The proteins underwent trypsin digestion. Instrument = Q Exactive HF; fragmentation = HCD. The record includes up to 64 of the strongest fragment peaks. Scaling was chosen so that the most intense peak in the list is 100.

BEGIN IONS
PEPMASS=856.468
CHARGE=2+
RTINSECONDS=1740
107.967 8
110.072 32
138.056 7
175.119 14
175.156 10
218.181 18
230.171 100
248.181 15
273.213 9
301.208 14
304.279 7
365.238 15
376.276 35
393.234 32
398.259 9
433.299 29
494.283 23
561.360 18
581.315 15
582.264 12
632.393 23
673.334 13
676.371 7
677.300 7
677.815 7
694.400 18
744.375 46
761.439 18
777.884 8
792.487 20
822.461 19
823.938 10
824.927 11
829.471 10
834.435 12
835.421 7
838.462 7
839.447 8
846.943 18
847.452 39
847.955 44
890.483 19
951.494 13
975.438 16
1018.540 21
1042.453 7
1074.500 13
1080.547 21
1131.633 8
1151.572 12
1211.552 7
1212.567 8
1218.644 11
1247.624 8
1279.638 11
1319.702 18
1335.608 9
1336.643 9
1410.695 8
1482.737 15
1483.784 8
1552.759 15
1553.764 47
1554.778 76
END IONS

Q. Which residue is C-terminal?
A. K, that is, lysine.

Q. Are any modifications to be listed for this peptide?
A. Yes. To be listed: a TMT 6/10/11-plex tag on the N-terminus and a TMT 6/10/11-plex tag on K11.

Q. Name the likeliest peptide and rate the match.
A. [TMT6plex]-YTSLQEEAQGK[TMT6plex]
ID confidence: 99%
Close rivals: none in contention

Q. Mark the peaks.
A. 230.171: intact tag, 847.955: precursor-NH3²⁺, 847.452: precursor-H2O²⁺, 376.276: y1, 393.234: b1, 433.299: y2, 632.393: y4, 494.283: b2, 1080.547: b7, 1018.540: y7, 822.461: b5, 890.483: y6, 761.439: y5, 1319.702: y10, 561.360: y3, 694.400: b4, 581.315: b3, 365.238: a1, 951.494: b6, 1151.572: b8, 1218.644: y9, 1279.638: b9, 1336.643: b10, 1131.633: y8

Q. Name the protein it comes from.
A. Kinesin-like protein (Kif3a, A0A8I6AP89), residues 532 to 542; number of other genes with the same peptide: 1.

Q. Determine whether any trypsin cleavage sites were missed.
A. None.

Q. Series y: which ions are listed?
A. y1, y2, y3, y4, y5, y6, y7, y8, y9 and y10.